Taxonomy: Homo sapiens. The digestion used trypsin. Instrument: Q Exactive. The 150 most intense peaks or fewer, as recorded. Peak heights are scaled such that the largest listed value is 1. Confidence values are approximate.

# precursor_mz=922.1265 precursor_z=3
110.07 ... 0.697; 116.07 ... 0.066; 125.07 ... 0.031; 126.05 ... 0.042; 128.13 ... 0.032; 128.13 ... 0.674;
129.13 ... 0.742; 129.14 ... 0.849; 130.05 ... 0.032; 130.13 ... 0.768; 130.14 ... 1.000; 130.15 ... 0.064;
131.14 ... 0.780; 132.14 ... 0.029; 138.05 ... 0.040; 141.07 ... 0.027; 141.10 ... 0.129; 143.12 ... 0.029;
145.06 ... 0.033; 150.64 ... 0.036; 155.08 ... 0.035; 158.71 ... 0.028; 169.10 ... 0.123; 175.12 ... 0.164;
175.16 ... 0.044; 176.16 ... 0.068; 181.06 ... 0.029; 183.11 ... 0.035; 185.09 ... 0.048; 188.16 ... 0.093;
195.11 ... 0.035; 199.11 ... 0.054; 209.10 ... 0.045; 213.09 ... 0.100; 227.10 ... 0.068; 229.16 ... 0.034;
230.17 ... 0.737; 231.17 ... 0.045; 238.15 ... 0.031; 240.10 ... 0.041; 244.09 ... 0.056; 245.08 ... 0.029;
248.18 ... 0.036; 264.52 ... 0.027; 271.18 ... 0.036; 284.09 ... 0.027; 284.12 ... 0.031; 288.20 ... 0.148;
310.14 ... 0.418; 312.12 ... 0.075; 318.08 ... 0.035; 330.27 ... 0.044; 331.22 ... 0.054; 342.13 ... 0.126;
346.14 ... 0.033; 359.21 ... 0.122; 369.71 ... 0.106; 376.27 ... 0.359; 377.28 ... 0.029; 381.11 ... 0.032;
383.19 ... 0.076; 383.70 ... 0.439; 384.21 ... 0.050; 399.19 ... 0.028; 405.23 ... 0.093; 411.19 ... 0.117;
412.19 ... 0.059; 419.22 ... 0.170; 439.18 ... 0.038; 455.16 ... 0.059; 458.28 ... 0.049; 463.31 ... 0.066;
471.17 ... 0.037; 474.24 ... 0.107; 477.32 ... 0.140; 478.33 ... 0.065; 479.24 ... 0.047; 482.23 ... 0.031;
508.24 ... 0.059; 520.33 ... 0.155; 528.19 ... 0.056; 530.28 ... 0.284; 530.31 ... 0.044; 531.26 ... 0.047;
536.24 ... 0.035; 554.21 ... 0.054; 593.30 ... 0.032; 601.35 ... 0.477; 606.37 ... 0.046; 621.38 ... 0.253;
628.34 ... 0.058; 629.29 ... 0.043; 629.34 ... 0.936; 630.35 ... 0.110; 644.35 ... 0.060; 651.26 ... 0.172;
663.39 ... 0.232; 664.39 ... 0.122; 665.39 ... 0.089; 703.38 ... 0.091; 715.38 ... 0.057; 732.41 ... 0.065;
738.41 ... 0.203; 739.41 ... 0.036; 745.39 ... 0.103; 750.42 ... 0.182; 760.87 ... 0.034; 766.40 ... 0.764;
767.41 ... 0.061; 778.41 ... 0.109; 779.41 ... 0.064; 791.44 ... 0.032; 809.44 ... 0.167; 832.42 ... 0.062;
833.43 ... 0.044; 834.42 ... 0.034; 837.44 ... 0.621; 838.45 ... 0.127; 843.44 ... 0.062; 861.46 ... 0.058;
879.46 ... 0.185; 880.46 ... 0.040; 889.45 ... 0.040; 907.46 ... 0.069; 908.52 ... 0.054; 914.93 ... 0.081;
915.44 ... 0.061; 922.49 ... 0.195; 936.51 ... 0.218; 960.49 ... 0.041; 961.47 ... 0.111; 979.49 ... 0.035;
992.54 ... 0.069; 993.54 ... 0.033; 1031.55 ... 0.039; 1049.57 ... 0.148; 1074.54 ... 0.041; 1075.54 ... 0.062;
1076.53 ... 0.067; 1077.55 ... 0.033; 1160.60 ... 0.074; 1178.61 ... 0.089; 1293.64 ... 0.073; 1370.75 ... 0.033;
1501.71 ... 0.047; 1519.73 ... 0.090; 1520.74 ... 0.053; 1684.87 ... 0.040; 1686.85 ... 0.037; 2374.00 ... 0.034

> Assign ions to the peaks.
376.27 [y1], 463.31 [y2], 520.33 [y3], 621.38 [y4], 750.42 [y5], 879.46 [y6], 992.54 [y7], 1049.57 [y8], 1178.61 [y9], 1293.64 [y10], 1519.73 [y12], 914.93 [y15²⁺], 359.21 [b1], 530.28 [b4], 629.34 [b5], 766.40 [b6], 383.70 [b6²⁺], 837.44 [b7], 419.22 [b7²⁺], 936.51 [b8], 732.41 [y5-H2O], 861.46 [y6-H2O], 1031.55 [y8-H2O], 1160.60 [y9-H2O], 1501.71 [y12-H2O], 331.22 [a1], 601.35 [a5], 738.41 [a6], 809.44 [a7], 145.06 [int(GS)], 185.09 [int(PD-CO)], 195.11 [int(PP)], 199.11 [int(PE-CO)], 209.10 [int(HA)], 213.09 [int(PD)], 227.10 [int(PE)], 245.08 [int(ED)], 310.14 [int(PPD)], 342.13 [int(DPE)], 439.18 [int(PDPE)], 471.17 [int(PEDE)], 528.19 [int(PEDEG)], 536.24 [int(PPDPE)], 554.21 [int(PDPED)], 651.26 [int(PPDPED)], 110.07 [imm H], 230.17 [intact tag], 128.13 [tag reporter], 128.13 [tag reporter], 129.13 [tag reporter], 129.14 [tag reporter], 130.13 [tag reporter], 130.14 [tag reporter], 130.15 [tag reporter], 131.14 [tag reporter], 132.14 [tag reporter M+1], 231.17 [intact tag M+1], 377.28 [y1 M+1], 384.21 [b6²⁺ M+1], 630.35 [b5 M+1], 739.41 [a6 M+1], 767.41 [b6 M+1], 838.45 [b7 M+1], 880.46 [y6 M+1], 915.44 [y15²⁺ M+1], 993.54 [y7 M+1], 1520.74 [y12 M+1]

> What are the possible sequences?
#1 (+229.16)-EGGGVHAVPPDPEDEGLEETGSK(+229.16) (0.99)

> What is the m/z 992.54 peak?
m/z 992.54, ion y7, the last 7 residues (LEETGSK), charge 1+.

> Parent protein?
Vacuolar fusion protein MON1 homolog B (MON1B, Q7L1V2), residues 30 to 52.

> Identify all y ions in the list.
y1, y2, y3, y4, y5, y6, y7, y8, y9, y10, y12 and y15.

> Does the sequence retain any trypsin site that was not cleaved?
No.